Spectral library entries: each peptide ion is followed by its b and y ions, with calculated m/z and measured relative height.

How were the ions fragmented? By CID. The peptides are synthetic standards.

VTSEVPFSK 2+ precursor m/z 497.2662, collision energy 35
[147.113,32] y1;
[201.123,2700] b2;
[234.145,104] y2;
[239.637,2] y4^2;
[288.155,47] b3;
[289.171,12] y5^2;
[381.213,259] y3;
[397.208,947] y7^2;
[417.198,688] b4;
[447.732,694] y8^2;
[478.266,3149] y4;
[516.266,1138] b5;
[577.334,1423] y5;
[613.319,60] b6;
[706.377,856] y6;
[760.388,85] b7;
[793.409,10000] y7;
[847.420,140] b8;
[894.457,776] y8

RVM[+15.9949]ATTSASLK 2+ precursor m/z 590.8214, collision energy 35
[253.153,19] y5^2;
[256.177,118] b2;
[260.197,2181] y2;
[288.152,373] b5^2;
[347.229,2722] y3;
[354.200,30] y7^2;
[382.192,130] b7^2;
[389.719,116] y8^2;
[403.212,670] b3;
[417.711,194] b8^2;
[418.266,942] y4;
[461.227,1362] b9^2;
[463.237,330] y9^2;
[474.249,440] b4;
[505.298,1006] y5;
[512.771,230] y10^2;
[517.769,140] b10^2;
[575.297,1956] b5;
[606.346,571] y6;
[676.345,1990] b6;
[707.393,398] y7;
[763.377,1858] b7;
[778.430,511] y8;
[834.414,4563] b8;
[921.446,7979] b9;
[925.466,309] y9;
[1024.534,404] y10;
[1034.530,10000] b10

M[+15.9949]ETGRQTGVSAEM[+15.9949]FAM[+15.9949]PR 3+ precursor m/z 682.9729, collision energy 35
[210.107,13] y3^2;
[272.172,2571] y2;
[277.085,222] b2;
[296.131,8] b5^2;
[319.160,31] y5^2;
[378.133,74] b3;
[392.678,155] y6^2;
[410.685,83] b7^2;
[419.207,1974] y3;
[435.154,107] b4;
[439.195,185] b8^2;
[457.199,297] y7^2;
[488.729,619] b9^2;
[490.244,1266] y4;
[492.717,293] y8^2;
[536.234,626] y9^2;
[567.764,169] b11^2;
[585.768,84] y10^2;
[591.255,82] b5;
[614.278,247] y11^2;
[632.285,1486] b12^2;
[637.313,1586] y5;
[664.802,850] y12^2;
[719.314,126] b6;
[728.832,37] y13^2;
[779.337,1292] b14^2;
[784.348,1245] y6;
[806.882,107] y14^2;
[814.856,3811] b15^2;
[820.362,256] b7;
[877.383,599] b8;
[885.917,971] y16^2;
[888.373,10000] b16^2;
[913.391,941] y7;
[936.900,128] b17^2;
[976.452,931] b9;
[984.428,402] y8;
[1063.484,206] b10;
[1071.460,725] y9;
[1134.521,255] b11;
[1170.528,55] y10;
[1263.563,167] b12;
[1328.597,24] y12;
[1410.599,8] b13;
[1557.667,5] b14;
[1628.704,7] b15

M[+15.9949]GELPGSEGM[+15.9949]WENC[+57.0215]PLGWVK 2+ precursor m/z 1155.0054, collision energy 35
[334.107,509] b3;
[432.261,378] y3;
[447.191,2041] b4;
[489.282,2551] y4;
[544.244,408] b5;
[601.265,389] b6;
[602.366,386] y5;
[688.297,685] b7;
[699.419,3955] y6;
[718.328,163] y11^2;
[811.361,221] y13^2;
[817.340,1865] b8;
[854.877,536] y14^2;
[859.449,3167] y7;
[874.361,657] b9;
[973.492,4761] y8;
[988.456,10000] y17^2;
[1021.396,1440] b10;
[1052.977,821] y18^2;
[1081.488,1711] y19^2;
[1102.535,3955] y9;
[1207.476,1753] b11;
[1288.614,2673] y10;
[1336.518,1469] b12;
[1435.650,920] y11;
[1450.561,1879] b13;
[1492.671,5122] y12;
[1610.592,2483] b14;
[1621.714,1697] y13;
[1707.645,51] b15;
[1708.746,1571] y14;
[1765.767,612] y15;
[1820.729,1649] b16;
[1862.820,9634] y16;
[1877.750,751] b17;
[1975.904,742] y17

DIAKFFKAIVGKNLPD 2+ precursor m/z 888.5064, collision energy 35
[300.155,96] b3;
[344.182,132] y3;
[428.250,140] b4;
[458.225,60] y4;
[461.263,69] b8^2;
[463.769,52] y9^2;
[567.340,120] b10^2;
[575.319,412] b5;
[586.320,777] y5;
[595.850,181] b11^2;
[601.351,201] y11^2;
[643.341,1010] y6;
[659.898,840] b12^2;
[674.885,212] y12^2;
[716.919,548] b13^2;
[722.387,656] b6;
[738.932,341] y13^2;
[742.409,1013] y7;
[773.461,10000] b14^2;
[774.451,930] y14^2;
[821.988,2478] b15^2;
[830.993,3069] y15^2;
[850.482,1323] b7;
[855.493,909] y8;
[921.519,497] b8;
[926.531,529] y9;
[1034.603,1124] b9;
[1054.625,753] y10;
[1133.672,2050] b10;
[1190.693,336] b11;
[1201.694,615] y11;
[1318.788,693] b12;
[1348.762,583] y12;
[1432.831,188] b13;
[1476.857,86] y13;
[1545.915,1111] b14;
[1547.894,100] y14